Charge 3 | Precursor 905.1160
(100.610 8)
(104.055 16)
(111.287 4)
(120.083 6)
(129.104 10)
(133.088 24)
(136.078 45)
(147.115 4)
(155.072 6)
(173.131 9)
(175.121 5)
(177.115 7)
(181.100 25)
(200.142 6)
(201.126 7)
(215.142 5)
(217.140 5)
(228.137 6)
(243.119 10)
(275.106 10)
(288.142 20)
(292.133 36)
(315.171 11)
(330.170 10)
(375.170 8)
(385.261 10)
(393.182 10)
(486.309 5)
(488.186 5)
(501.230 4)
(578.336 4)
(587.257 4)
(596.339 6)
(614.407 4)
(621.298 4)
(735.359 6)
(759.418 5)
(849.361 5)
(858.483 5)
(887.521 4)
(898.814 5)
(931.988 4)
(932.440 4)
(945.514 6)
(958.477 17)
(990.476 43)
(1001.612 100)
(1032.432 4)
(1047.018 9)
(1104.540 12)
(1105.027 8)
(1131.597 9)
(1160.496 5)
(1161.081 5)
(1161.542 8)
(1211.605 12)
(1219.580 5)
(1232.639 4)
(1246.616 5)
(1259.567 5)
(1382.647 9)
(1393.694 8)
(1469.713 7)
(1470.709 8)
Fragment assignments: 104.055 is Imm-M | 120.083 is Imm-F | 136.078 is Imm-Y | 175.121 is y1 | 275.106 is b2-NH3 | 292.133 is b2 | 330.170 is int. TLD | 375.170 is b3-H2O | 385.261 is y3 | 393.182 is b3 | 486.309 is y4 | 488.186 is int. PM(ox)NE | 587.257 is int. PM(ox)NEV | 614.407 is y5 | 621.298 is b5 | 858.483 is y7 | 945.514 is y8 | 958.477 is y16-CH4SO^2 | 990.476 is y16^2 | 1047.018 is y17^2 | 1104.540 is y18^2 | 1131.597 is y9 | 1161.081 is y19^2 | 1211.605 is y20^2 | 1246.616 is y10 | 1393.694 is y11
Proposed peptide: YQTLDLPM(ox)NEVFDWSEDKTPLR
P(correct): 90%
Other candidates: none in contention
Elemental formula: C121H181N29O40S
Bond coverage: 14 of 21
From protein: Uncharacterized protein (KII88_02895, A0AB35FYG9)
Location: 6-27
Species: Leuconostoc gelidum
Precursor neutral mass: 2712.326 Da
Residues whose order the peaks leave open: Y1-Q2, P7-V11, E16-D17, P20-L21

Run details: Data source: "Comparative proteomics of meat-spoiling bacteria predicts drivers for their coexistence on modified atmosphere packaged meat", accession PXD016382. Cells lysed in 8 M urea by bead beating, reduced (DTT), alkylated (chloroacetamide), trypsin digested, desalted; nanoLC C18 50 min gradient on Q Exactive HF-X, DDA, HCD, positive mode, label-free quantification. The sample: material: bacterial cells; medium: meat simulation medium; time: exponential growth phase. Peptides were generated by digestion with trypsin. Acquisition details: instrument Q Exactive HF-X, fragmentation HCD.